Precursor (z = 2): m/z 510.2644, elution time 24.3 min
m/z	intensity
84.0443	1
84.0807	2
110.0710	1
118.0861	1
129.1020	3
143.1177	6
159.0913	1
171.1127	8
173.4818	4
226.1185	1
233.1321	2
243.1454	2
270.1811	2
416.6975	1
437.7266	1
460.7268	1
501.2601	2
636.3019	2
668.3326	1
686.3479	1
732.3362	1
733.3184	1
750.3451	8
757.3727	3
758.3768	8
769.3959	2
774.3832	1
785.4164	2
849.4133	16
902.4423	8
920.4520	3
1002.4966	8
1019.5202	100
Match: VAVNKM(ox)DQV [99%]
Mods: oxidation on M6
Elemental formula: C42H74N12O15S
Error: +2.5 ppm
Intensity explained: 81%
Source protein: HBS1-like protein (HBS1L, Q9Y450)
Protein positions: 403-411
Interpreted peaks: 118.0861: y1, 636.3019: y5, 750.3451: y6, 849.4133: y7, 920.4520: y8, 460.7268: y8(2+), 171.1127: b2, 270.1811: b3, 774.3832: b7, 902.4423: b8, 686.3479: y6-64, 732.3362: y6-18, 733.3184: y6-17, 785.4164: y7-64, 416.6975: y7-17(2+), 143.1177: a2, 501.2601: p-18(2+), 1019.5202: p, 84.0443: Q-17 immonium, 84.0807: K-17 immonium

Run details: Sampled organism(s): Homo sapiens. Recorded for this sample: run type: fraction series; strain: SK-N-MC expressing HLA-A*02:01; material: cells; health: Ewing sarcoma; treatment: untreated; extract: HLA class I peptides (bb7.2 immunoprecipitation); fraction: 3. Peptides analyzed as is, no protease digest. Spectra were acquired on Orbitrap Fusion.